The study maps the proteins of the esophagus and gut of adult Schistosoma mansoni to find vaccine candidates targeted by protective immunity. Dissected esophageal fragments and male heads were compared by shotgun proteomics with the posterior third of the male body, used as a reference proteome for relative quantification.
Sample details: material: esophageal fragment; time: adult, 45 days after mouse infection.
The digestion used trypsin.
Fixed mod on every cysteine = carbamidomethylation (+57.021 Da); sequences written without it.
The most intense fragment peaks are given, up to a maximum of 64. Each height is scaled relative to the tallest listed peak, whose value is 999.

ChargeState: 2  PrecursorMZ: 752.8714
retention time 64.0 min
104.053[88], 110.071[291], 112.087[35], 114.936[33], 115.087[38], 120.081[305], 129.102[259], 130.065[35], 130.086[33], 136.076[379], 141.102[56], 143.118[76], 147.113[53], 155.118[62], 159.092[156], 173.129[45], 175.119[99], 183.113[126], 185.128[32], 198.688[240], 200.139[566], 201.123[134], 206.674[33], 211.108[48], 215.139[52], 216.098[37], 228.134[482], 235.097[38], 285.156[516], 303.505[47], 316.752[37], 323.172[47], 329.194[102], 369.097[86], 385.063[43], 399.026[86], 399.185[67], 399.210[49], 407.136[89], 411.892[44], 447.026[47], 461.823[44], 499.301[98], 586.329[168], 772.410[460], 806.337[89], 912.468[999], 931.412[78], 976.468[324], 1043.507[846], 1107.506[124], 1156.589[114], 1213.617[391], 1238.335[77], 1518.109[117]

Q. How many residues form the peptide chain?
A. Residue count: 14.

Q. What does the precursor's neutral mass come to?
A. Taking the proton mass 1.00728 off the m/z and then multiplying by 2 gives 1503.728 Da.

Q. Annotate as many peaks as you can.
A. y(9)-CH4SO 912.47; y(10)-CH4SO 1043.51; a(2) 200.14; b(3) 285.16; b(2) 228.13; y(7) 772.41; y(12)-CH4SO 1213.62; y(9) 976.47; y(6) 586.33; immonium W 159.09; y(10) 1107.51; y(11)-CH4SO 1156.59; y(3) 329.19; y(1) 175.12; y(5) 499.30; immonium M 104.05; b(2)-NH3 211.11; immonium R-NH3 112.09

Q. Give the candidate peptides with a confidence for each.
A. NLGLMGM[Oxidation]WSGLGPR
Confidence: very high

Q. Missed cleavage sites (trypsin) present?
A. It has none.